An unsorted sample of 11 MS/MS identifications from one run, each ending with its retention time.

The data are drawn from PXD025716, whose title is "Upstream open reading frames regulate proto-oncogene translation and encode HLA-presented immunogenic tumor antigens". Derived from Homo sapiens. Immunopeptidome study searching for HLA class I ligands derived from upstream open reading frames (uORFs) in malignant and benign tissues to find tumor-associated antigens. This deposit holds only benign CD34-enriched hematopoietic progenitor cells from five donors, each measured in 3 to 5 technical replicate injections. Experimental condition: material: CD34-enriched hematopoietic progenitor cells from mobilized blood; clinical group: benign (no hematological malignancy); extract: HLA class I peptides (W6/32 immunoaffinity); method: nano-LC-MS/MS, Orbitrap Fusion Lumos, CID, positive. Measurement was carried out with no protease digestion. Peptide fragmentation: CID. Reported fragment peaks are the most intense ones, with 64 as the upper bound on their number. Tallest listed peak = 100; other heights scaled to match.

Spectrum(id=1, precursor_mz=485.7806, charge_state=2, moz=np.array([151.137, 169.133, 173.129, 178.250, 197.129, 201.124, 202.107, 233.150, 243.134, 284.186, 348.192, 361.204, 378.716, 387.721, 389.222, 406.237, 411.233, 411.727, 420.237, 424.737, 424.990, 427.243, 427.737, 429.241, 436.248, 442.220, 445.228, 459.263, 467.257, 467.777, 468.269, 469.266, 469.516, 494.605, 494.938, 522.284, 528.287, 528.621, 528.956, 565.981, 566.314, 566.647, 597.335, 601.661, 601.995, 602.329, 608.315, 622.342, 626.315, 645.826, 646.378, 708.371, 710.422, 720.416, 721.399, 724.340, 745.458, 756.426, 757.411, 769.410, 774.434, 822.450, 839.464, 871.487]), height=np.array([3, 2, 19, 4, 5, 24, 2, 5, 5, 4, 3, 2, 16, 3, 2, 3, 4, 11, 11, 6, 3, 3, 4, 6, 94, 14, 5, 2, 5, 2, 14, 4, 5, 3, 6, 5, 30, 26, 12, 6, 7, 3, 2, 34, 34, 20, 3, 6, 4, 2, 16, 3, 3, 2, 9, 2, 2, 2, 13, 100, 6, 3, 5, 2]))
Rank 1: VPQGSKLEL, probability 99%
Matched peaks: 169.133 a2; 197.129 b2; 243.134 y2-H2O; 378.716 y7-H2O++; 387.721 y7++; 411.233 b8-H2O++; 411.727 b8-NH3++; 420.237 b8++; 427.243 y8-H2O++; 427.737 y8-NH3++; 436.248 y8++; 597.335 b6; 646.378 y6; 710.422 b7; 756.426 y7-H2O; 757.411 y7-NH3; 774.434 y7; 839.464 b8; 871.487 y8
Eluted at 34.4 min

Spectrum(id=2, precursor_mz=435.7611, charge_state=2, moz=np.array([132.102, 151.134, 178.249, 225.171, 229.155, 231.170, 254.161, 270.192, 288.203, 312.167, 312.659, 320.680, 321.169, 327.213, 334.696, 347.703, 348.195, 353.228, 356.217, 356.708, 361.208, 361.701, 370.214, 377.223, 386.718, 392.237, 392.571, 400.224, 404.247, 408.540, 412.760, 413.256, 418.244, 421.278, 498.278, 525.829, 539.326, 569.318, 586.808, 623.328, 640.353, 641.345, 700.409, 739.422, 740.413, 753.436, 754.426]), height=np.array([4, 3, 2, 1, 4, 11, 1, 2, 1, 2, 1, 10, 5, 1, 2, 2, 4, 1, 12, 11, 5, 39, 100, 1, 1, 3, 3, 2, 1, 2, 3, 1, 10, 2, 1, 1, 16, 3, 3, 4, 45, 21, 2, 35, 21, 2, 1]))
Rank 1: AVRGNAAVL, probability 99%
Matched peaks: 132.102 y1; 231.170 y2; 312.167 b7-NH3++; 320.680 b7++; 327.213 b3; 361.208 b8-H2O++; 361.701 b8-NH3++; 370.214 b8++; 498.278 b5; 569.318 b6; 623.328 b7-NH3; 640.353 b7; 700.409 y7; 739.422 b8
Eluted at 22.5 min

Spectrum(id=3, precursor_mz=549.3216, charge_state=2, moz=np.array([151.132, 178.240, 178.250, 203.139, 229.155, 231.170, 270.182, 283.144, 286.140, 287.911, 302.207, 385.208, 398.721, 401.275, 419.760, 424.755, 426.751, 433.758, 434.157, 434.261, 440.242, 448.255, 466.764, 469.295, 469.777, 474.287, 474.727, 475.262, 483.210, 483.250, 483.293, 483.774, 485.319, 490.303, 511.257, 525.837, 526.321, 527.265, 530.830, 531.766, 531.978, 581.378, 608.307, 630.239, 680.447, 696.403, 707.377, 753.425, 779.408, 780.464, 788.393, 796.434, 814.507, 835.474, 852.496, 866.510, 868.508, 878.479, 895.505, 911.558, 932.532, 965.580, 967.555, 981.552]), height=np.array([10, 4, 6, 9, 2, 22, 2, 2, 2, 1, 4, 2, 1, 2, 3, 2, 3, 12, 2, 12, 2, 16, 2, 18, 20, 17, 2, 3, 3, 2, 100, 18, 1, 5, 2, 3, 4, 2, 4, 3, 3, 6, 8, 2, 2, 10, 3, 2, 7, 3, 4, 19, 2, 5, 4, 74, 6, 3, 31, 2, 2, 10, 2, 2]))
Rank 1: WPKDVGIVAL, probability 99%
Matched peaks: 203.139 y2; 270.182 int. VGI; 302.207 y3; 385.208 int. DVGI; 398.721 b7++; 448.255 b8++; 475.262 b9-NH3++; 483.774 b9++; 527.265 b4; 779.408 b7-NH3; 796.434 b7; 814.507 y8; 878.479 b8-NH3; 895.505 b8; 911.558 y9
Probably co-isolated: VYKVPPFTF, charge 2, m/z 549.31; its peaks: 490.303 b4; 511.257 y4; 608.307 y5; 707.377 y6; 835.474 y7
Eluted at 64.3 min

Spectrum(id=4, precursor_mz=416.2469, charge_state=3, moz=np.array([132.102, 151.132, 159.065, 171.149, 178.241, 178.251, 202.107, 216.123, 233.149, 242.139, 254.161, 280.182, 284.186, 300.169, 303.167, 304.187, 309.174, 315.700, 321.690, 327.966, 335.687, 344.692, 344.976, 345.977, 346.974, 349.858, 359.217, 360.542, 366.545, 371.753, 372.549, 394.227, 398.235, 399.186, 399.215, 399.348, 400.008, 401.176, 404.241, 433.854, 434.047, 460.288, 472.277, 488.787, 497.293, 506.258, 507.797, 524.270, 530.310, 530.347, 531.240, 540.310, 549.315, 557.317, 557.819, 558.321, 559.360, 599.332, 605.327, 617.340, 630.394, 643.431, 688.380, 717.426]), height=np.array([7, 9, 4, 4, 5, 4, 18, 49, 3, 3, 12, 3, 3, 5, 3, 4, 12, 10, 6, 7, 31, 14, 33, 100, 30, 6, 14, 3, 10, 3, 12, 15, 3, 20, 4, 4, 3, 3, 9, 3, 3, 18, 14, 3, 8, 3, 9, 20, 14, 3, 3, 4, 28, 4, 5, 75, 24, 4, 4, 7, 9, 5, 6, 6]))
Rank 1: RPYLSAVRATL, probability 99%
Matched peaks: 132.102 y1; 233.149 y2; 254.161 b2; 280.182 y5++; 300.169 b5-H2O++; 304.187 y3; 309.174 b5++; 315.700 y6++; 335.687 b6-H2O++; 344.692 b6++; 359.217 y7++; 394.227 b7++; 399.215 b3-H2O; 460.288 y4; 472.277 b8++; 497.293 y9++; 507.797 b9++; 530.310 b4; 549.315 b10-H2O++; 558.321 b10++; 559.360 y5; 599.332 b5-H2O; 617.340 b5; 630.394 y6; 688.380 b6; 717.426 y7
Eluted at 40.5 min

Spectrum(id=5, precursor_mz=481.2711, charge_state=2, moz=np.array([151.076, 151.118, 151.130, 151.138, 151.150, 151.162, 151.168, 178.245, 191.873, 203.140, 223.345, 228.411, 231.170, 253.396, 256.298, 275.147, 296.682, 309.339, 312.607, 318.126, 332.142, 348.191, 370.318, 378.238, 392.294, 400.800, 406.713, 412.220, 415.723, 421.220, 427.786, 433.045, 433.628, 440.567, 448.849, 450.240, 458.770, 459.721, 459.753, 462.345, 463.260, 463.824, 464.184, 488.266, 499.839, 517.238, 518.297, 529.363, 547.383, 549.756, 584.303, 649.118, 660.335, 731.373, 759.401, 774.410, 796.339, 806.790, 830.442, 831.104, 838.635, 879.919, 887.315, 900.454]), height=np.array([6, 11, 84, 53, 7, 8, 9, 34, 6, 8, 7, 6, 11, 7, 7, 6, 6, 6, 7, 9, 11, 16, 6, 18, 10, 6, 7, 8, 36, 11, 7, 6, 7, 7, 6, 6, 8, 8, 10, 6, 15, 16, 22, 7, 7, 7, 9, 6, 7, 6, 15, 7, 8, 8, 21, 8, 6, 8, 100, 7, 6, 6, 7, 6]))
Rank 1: SPNLATFVL, probability 95%
Matched peaks: 231.170 y2; 378.238 y3; 412.220 b4; 584.303 b6; 731.373 b7; 830.442 b8
Eluted at 76.0 min

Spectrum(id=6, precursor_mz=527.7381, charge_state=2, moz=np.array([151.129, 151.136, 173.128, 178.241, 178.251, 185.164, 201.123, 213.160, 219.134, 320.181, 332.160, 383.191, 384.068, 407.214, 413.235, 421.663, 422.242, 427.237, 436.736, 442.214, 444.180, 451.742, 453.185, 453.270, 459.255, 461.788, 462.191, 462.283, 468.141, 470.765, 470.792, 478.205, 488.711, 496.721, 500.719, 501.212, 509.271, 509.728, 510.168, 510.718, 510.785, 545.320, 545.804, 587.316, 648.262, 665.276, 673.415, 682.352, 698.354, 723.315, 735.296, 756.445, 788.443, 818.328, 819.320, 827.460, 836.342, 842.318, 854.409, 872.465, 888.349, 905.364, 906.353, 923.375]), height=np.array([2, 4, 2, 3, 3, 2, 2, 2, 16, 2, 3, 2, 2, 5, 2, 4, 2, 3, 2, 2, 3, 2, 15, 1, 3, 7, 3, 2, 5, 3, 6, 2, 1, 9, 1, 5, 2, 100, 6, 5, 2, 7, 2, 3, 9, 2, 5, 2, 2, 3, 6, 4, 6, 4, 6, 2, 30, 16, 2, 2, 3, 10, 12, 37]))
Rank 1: SPFSDNSTSL, probability 99%
Matched peaks: 201.123 y2-H2O; 219.134 y2; 320.181 y3; 332.160 b3; 407.214 y4; 648.262 b6; 723.315 y7; 735.296 b7; 818.328 b8-H2O; 819.320 b8-NH3; 836.342 b8; 905.364 b9-H2O; 906.353 b9-NH3; 923.375 b9
Probably co-isolated: GPLDKWRAL, charge 2, m/z 528.30; its peaks: 383.191 b4; 545.320 y4; 673.415 y5; 788.443 y6
Eluted at 46.4 min

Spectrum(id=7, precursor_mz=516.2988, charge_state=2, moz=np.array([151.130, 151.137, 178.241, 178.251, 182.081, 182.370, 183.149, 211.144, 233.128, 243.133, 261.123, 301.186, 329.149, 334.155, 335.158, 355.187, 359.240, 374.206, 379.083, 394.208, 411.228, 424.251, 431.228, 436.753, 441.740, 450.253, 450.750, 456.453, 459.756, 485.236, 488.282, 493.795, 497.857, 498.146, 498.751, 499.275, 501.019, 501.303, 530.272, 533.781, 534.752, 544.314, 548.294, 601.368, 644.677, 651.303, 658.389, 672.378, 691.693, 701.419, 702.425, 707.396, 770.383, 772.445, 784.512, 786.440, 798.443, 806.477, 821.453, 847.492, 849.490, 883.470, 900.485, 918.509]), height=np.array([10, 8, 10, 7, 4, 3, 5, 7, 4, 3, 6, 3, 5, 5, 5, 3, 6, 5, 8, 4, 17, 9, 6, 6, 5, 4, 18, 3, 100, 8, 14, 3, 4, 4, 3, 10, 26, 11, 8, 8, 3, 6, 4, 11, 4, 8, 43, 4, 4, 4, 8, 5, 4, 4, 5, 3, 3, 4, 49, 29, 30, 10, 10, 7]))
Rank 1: LPYGLERAI, probability 99%
Matched peaks: 183.149 a2; 211.144 b2; 233.128 int. PY-CO; 243.133 int. LE; 261.123 int. PY; 301.186 y5++; 359.240 y3; 374.206 b3; 411.228 y7++; 431.228 b4; 441.740 b8-H2O++; 450.750 b8++; 459.756 y8++; 488.282 y4; 544.314 b5; 601.368 y5; 658.389 y6; 821.453 y7; 883.470 b8-NH3; 900.485 b8; 918.509 y8
Eluted at 53.3 min

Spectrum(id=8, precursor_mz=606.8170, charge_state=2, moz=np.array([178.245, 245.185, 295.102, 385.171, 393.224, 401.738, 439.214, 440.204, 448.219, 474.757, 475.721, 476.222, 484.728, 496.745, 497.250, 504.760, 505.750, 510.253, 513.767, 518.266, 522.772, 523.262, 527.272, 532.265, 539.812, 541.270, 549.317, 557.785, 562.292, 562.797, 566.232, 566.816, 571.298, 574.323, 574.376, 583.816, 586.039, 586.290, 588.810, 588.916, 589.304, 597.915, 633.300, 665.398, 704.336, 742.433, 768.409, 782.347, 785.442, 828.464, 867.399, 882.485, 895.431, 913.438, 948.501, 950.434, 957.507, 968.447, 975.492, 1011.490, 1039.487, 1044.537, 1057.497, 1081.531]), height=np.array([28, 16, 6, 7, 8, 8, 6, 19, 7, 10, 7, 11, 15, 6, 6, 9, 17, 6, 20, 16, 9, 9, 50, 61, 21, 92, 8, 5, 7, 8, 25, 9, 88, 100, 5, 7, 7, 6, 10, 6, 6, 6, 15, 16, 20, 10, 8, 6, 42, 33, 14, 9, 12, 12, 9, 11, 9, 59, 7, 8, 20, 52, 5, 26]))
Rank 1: APSEYRYTLL, probability 99%
Matched peaks: 245.185 y2; 385.171 b4; 475.721 b8-H2O++; 484.728 b8++; 513.767 y8-H2O++; 522.772 y8++; 532.265 b9-H2O++; 541.270 b9++; 562.292 y9-H2O++; 562.797 y9-H2O++ iso1; 571.298 y9++; 633.300 int. PSEYR; 665.398 y5; 704.336 b6; 828.464 y6; 867.399 b7; 950.434 b8-H2O; 957.507 y7; 968.447 b8; 1044.537 y8; 1081.531 b9
Eluted at 49.7 min

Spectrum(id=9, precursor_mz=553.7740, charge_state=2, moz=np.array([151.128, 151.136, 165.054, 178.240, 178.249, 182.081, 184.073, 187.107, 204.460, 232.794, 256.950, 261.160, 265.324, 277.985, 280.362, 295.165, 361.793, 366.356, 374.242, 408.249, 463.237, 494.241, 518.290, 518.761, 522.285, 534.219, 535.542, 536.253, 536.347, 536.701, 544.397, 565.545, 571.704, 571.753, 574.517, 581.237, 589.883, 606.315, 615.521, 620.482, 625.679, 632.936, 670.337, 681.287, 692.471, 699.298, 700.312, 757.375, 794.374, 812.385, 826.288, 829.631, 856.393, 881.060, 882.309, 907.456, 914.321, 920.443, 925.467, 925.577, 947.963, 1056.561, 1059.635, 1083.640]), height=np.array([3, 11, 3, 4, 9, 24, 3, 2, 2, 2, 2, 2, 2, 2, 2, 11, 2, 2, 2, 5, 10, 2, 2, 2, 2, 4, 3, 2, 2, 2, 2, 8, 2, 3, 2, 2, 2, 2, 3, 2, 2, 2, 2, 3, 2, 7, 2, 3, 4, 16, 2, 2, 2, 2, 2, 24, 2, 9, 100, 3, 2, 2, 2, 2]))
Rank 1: SVYSDFLLY, probability 99%
Matched peaks: 182.081 y1; 187.107 b2; 261.160 int. FL; 295.165 y2; 374.242 int. FLL; 408.249 y3; 534.219 b5-H2O; 681.287 b6-H2O; 699.298 b6; 757.375 y6; 794.374 b7-H2O; 812.385 b7; 907.456 b8-H2O; 920.443 y7; 925.467 b8
Eluted at 82.1 min

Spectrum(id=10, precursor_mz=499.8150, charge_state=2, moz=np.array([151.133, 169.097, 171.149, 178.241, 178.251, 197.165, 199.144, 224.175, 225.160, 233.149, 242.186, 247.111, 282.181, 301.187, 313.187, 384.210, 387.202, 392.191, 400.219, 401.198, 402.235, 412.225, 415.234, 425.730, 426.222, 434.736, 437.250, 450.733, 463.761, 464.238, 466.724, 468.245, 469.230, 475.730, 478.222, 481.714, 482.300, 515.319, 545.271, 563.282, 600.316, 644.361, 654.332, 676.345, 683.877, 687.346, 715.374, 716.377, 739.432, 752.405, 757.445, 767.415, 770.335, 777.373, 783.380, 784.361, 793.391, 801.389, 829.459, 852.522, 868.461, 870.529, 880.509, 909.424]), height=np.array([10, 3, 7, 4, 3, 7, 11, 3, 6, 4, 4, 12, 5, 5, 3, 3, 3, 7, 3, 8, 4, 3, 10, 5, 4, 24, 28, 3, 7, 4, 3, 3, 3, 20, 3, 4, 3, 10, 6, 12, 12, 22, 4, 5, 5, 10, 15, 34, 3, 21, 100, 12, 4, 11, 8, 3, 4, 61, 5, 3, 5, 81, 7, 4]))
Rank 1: KLLELTGPK, probability 99%
Matched peaks: 224.175 b2-H2O; 225.160 b2-NH3; 242.186 b2; 301.187 y3; 402.235 y4; 515.319 y5; 644.361 y6; 739.432 y7-H2O; 757.445 y7; 852.522 b8; 870.529 y8
Eluted at 31.0 min

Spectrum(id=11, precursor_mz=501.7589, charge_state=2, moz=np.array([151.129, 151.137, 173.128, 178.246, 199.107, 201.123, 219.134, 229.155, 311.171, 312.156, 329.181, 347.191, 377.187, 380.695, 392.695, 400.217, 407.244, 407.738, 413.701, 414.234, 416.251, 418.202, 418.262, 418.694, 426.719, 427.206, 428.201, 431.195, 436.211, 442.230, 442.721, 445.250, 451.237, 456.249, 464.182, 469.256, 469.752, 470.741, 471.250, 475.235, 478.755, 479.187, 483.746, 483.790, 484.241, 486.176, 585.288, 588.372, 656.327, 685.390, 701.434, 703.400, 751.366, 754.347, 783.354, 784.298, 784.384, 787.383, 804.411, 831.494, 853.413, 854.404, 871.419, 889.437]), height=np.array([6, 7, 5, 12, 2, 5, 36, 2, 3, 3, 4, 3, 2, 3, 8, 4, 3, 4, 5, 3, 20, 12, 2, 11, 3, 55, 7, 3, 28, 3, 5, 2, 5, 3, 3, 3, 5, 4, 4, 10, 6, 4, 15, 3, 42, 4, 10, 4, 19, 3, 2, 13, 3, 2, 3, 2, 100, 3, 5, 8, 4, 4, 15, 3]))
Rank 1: TPKEEAQSL, probability 99%
Matched peaks: 199.107 b2; 201.123 y2-H2O; 219.134 y2; 329.181 y3-H2O; 347.191 y3; 392.695 b7++; 400.217 y4-H2O; 427.206 b8-H2O++; 436.211 b8++; 442.230 y8-H2O++; 442.721 y8-NH3++; 451.237 y8++; 456.249 b4; 484.241 int. PKEE; 585.288 b5; 656.327 b6; 784.384 b7; 787.383 y7-NH3; 804.411 y7; 853.413 b8-H2O; 871.419 b8
Probably co-isolated: AVKDAVGTLK, charge 2, m/z 501.30; its peaks: 414.234 b4; 588.372 y6; 703.400 y7; 831.494 y8
Eluted at 19.7 min